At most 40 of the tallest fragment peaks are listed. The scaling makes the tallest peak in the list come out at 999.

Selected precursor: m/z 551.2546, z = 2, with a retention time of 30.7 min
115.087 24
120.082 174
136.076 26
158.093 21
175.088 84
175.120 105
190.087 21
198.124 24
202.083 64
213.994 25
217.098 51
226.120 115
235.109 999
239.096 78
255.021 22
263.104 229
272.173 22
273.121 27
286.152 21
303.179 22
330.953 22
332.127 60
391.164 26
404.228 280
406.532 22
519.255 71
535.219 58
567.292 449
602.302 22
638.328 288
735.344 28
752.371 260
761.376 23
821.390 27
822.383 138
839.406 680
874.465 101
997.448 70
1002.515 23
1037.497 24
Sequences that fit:
#1 N(deam)FSNAYTQR [very high]
Modifications: deamidation on N1
Chemical formula: C47H68N14O17
Theoretical neutral mass: 1100.4887 Da
Intensity explained: 82%
Bond coverage: 7 of 8
Protein: Nuclear receptor subfamily 1 group D member 2 (NR1D2, Q14995)
Protein's organism: Homo sapiens
Order not fixed by the main ion series: N1-F2
Matched peaks: 175.120 y1; 303.179 y2; 404.228 y3; 567.292 y4; 638.328 y5; 752.371 y6; 839.406 y7; 263.104 b2; 535.219 b5; 158.093 y1-NH3; 286.152 y2-NH3; 735.344 y6-NH3; 821.390 y7-H2O; 822.383 y7-NH3; 332.127 b3-H2O; 235.109 a2; 202.083 int SN; 273.121 int SNA; 120.082 Imm-F; 136.076 Imm-Y

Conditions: The sample was sourced from Homo sapiens. The experiment used HCD for fragmentation.